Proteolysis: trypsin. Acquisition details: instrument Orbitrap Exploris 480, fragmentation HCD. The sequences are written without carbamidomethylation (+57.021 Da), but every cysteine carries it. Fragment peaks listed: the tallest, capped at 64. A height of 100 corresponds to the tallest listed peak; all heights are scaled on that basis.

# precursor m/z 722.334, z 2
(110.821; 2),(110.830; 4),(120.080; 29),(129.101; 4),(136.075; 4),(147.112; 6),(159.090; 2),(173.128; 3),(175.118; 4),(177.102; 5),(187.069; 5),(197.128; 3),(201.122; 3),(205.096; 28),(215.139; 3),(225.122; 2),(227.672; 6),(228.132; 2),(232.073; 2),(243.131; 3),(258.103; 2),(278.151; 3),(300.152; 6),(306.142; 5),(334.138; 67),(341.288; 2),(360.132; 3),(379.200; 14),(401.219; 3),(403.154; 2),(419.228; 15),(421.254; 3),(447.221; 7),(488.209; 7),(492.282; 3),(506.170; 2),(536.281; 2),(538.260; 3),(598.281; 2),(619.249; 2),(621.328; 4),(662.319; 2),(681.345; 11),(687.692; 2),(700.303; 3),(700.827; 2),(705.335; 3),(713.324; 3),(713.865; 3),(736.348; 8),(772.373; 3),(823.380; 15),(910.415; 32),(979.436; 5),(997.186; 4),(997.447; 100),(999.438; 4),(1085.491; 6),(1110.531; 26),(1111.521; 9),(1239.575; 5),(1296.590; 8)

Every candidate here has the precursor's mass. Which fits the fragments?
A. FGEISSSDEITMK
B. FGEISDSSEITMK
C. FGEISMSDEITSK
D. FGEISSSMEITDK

A, which is FGEISSSDEITMK.

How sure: high, 99%
Peak annotations:
imm. F	120.08
y1-H2O	129.10
y1	147.11
int. IS-CO	173.13
a2	177.10
int. GE	187.07
int. IT-H2O	197.13
int. IS	201.12
b2	205.10
int. IT	215.14
int. EI-H2O	225.12
int. EI	243.13
y2	278.15
int. GEI	300.15
a3	306.14
b3	334.14
y3	379.20
a4	419.23
b4	447.22
y4	492.28
y5	621.33
parent-H2O 2+	713.32
y6	736.35
y7	823.38
y8	910.42
y9-H2O	979.44
y9	997.45
y10	1110.53
y11	1239.58
y12	1296.59